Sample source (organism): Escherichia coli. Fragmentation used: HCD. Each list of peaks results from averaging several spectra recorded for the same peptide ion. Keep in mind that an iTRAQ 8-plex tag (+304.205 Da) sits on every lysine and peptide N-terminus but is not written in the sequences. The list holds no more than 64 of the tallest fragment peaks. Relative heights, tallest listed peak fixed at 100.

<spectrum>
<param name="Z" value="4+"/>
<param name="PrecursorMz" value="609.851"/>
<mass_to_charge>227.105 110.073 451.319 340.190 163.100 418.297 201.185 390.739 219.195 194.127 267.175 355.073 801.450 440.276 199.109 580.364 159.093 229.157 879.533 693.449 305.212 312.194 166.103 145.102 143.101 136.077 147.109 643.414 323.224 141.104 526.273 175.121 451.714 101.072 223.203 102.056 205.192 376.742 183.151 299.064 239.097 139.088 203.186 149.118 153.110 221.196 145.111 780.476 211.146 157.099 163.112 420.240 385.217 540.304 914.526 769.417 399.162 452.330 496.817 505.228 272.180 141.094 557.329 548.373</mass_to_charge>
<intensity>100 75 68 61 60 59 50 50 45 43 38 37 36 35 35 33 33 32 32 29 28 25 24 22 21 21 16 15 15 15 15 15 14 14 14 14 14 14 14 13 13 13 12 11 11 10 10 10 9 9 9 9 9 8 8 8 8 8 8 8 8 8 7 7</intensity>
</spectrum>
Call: GHAAQLSQYNQVLASLK
How sure: low
Peaks accounted for:
Q immonium	101.072
H immonium	110.073
Y immonium	136.077
cleaved tag	305.212
b(4)-H2O²⁺	312.194
b(5)²⁺	385.217
y(5)²⁺	418.297
y(1)	451.319
y(1)+i	452.330
b(8)-H2O²⁺	540.304
y(8)-NH3²⁺	580.364
b(5)	769.417
b(12)²⁺	801.450